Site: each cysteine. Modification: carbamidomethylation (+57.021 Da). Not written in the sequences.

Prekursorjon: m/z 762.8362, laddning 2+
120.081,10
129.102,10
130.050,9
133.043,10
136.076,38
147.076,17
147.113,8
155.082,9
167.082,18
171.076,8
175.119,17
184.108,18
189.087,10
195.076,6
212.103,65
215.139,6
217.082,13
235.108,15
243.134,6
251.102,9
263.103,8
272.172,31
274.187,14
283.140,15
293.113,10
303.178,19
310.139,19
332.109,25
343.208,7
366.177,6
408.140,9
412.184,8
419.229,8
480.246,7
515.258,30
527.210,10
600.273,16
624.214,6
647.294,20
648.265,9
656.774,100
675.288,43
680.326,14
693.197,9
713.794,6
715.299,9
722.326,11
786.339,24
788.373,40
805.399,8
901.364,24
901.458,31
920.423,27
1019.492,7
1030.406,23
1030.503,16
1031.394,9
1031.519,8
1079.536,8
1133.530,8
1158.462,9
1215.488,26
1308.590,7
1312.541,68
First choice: DFENVDNSNFAPR
Reliability: 99%
Mods: none
Chemical formula: C65H93N19O24
Theoretical neutral mass: 1523.6641 Da
Share of listed intensity explained: 16%
Bond coverage: 8 of 12
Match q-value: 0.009
Source protein: Xylosyltransferase 1 (XYLT1, Q86Y38)
Species: Homo sapiens
Observed mass: 1523.658 Da
Fragment assignments:
175.119  y1
272.172  y2
343.208  y3
805.399  y7
920.423  y8
1019.492  y9
1133.530  y10
263.103  b2
788.373  y7-NH3
235.108  a2
120.081  Imm-F

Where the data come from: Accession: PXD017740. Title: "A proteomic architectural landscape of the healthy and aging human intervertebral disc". Sampled organism(s): Homo sapiens. Experimental condition: material: intervertebral disc; extract: 4M guanidine hydrochloride extract, tryptic peptides; fraction: high pH reversed-phase fraction 2. The protein sample was treated with trypsin for digestion. Instrument: Orbitrap Fusion Lumos, HCD.